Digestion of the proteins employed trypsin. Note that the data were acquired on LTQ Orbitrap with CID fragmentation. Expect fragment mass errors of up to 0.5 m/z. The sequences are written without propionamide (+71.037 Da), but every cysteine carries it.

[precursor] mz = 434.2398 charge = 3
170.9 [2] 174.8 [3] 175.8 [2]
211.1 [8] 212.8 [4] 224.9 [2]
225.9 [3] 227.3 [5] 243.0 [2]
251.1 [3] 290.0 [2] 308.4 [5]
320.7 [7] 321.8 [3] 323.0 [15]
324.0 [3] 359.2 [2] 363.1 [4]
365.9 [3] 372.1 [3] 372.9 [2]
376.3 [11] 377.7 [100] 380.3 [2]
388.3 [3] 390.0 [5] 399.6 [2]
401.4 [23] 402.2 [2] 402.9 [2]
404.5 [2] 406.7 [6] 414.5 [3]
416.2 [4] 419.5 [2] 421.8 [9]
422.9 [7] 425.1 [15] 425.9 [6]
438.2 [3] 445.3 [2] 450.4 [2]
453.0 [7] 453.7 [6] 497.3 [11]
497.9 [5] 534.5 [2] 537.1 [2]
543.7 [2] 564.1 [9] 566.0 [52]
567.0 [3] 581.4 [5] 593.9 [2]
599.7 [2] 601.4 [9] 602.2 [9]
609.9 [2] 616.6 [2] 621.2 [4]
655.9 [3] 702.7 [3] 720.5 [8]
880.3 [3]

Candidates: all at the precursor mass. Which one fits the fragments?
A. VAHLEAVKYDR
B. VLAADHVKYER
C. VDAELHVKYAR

Candidate A.

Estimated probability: 0.99
Peak labels: 581.4 is y_4, 376.3 is y_6++ +AV, 566.0 is y_9++ +HLE, 377.7 is y_9+++, 601.4 is y_10++ +A, 401.4 is y_10+++, 720.5 is b_7, 425.1 is b_8++ +K, 564.1 is b_10++ +YD, 497.3 is y_8++ or b_9-H2O++